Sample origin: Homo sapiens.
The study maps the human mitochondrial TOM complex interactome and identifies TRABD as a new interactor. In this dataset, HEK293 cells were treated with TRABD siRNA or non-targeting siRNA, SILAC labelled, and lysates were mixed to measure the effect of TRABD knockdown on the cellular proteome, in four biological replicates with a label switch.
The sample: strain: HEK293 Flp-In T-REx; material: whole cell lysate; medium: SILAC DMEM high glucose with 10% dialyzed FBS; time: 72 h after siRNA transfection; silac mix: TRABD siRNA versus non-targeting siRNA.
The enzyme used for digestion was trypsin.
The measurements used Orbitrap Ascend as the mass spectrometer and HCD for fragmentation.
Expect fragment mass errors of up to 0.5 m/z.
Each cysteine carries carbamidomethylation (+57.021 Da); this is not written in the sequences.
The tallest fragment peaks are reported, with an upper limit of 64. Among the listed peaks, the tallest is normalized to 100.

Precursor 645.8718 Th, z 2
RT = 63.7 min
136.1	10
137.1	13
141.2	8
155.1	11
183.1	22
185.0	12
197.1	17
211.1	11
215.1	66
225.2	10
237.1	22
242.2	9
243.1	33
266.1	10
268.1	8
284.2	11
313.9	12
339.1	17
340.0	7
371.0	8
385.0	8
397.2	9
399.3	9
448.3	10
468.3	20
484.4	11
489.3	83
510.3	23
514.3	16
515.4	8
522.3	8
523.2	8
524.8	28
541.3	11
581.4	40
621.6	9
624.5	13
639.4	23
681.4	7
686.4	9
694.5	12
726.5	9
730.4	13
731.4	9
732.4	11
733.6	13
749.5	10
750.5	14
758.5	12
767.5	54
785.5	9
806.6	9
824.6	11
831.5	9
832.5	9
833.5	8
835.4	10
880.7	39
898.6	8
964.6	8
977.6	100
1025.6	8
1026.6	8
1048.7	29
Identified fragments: y1 (155.1) | y2 (284.2) | y3 (397.2) | y4 (510.3) | y5 (639.4) | y6 (767.5) | y7 (880.7) | y8 (977.6) | y8(2+) (489.3) | y9 (1048.7) | y10(2+) (581.4) | b2 (243.1) | y1-18 (137.1) | y6-18 (749.5) | b2-18 (225.2) | a2 (215.1)
Matches:
* ELAPLQELIEK(+8), 0.99
PTMs: a heavy SILAC label on K11
Elemental formula: C52[13C]6H99N11[15N]2O19
Monoisotopic mass: 1289.7322 Da
Observed mass: 1289.729 Da
Order not shown by the fragments: none